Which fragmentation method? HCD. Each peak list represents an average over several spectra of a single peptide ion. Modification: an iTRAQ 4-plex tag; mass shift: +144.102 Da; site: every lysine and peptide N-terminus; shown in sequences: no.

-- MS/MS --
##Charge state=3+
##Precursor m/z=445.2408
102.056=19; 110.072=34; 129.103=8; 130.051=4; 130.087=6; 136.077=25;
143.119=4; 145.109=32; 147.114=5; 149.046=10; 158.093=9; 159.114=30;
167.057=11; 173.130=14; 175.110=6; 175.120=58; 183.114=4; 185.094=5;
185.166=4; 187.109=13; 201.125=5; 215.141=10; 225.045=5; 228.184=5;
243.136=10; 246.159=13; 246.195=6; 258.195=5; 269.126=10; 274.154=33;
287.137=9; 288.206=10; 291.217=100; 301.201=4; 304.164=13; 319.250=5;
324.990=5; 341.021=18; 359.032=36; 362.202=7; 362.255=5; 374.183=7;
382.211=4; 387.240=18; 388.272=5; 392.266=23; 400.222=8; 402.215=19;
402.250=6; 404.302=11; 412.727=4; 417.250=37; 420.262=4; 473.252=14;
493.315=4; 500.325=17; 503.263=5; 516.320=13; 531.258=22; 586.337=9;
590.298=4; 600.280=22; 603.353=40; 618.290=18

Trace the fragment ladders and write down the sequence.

Precursor at m/z 445.2408 and 3+, hence neutral mass 1332.701 Da.

The y series goes from the C-terminus, and its starting value is water plus a proton (19.018):
y1 175.120: +156.102 = R
y2 304.164: +129.044 = E
y3 417.250: +113.086 = L/I
y4 516.320: +99.070 = V
y5 603.353: +87.033 = S
Subtract the last y ion from the whole peptide (MH+): 730.35 = a gap, not read here

Start at 1.007 (a proton) and follow the b series from the N-terminus:
b1 274.154: +273.147 = E with the terminal +144.10
b2 402.215: +128.061 = Q
b3 531.258: +129.043 = E
b4 618.290: +87.032 = S

b 618.290 plus y 603.353 differs from the neutral mass plus two protons by 113.07 = L/I

The matching sequence is EQESISVLER, which has a calculated mass of 1332.701 Da. Caveat: nothing in these steps tells L from I.

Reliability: 0.99
Explained peaks:
y1 +R: 175.120
y2 +E: 304.164
y3 +L: 417.250
y4 +V: 516.320
y5 +S: 603.353
b1 +E: 274.154
b2 +Q: 402.215
b3 +E: 531.258
b4 +S: 618.290
y1-NH3: 158.093
y2-NH3: 287.137
y3-NH3: 400.222
b4-H2O: 600.280
a1: 246.159
a3: 503.263
a4: 590.298
E immonium: 102.056
whole tag: 145.109